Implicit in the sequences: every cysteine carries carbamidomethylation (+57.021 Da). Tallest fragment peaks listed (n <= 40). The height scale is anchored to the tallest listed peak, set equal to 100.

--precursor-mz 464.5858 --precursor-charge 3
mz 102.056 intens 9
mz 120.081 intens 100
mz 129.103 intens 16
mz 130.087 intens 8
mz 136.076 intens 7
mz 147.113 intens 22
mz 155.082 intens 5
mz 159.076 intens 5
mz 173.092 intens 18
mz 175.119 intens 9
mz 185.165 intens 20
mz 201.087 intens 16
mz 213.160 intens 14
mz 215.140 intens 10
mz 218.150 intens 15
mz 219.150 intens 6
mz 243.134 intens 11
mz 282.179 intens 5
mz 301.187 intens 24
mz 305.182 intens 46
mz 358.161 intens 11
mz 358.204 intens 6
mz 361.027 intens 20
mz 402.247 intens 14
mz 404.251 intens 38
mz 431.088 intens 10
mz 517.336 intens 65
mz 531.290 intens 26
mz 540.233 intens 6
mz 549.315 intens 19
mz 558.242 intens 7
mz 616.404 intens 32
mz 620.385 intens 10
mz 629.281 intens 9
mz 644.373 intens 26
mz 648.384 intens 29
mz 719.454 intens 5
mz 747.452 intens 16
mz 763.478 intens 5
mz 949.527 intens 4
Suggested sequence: AELEDAFVLVSAK
Confidence in the match: 99%
Mods: none | Theoretical neutral mass: 1390.7344 Da | Error: +0.8 ppm | Bond coverage: 9 of 12 | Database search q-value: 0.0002 | Protein's organism: Trypanosoma brucei
Fragment matches: imm E at 102.06; imm F at 120.08; y1-18 at 129.10; y1-17 at 130.09; y1 at 147.11; int(SA) at 159.08; a2 at 173.09; int(VL-28) at 185.17; b2 at 201.09; int(VL) at 213.16; int(EL-28) at 215.14; y2 at 218.15; int(EL) at 243.13; y3 at 305.18; int(LED) at 358.16; y4 at 404.25; y5 at 517.34; b5-18 at 540.23; b5 at 558.24; y6 at 616.40; b6 at 629.28; y7 at 763.48

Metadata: Biological source: Trypanosoma brucei. Experimental condition: material: cells; time: bloodstream form. Enzymatic digestion was performed using trypsin. Spectrometer: Q Exactive. Fragments with a clear isotope pattern were recalculated as singly charged ions.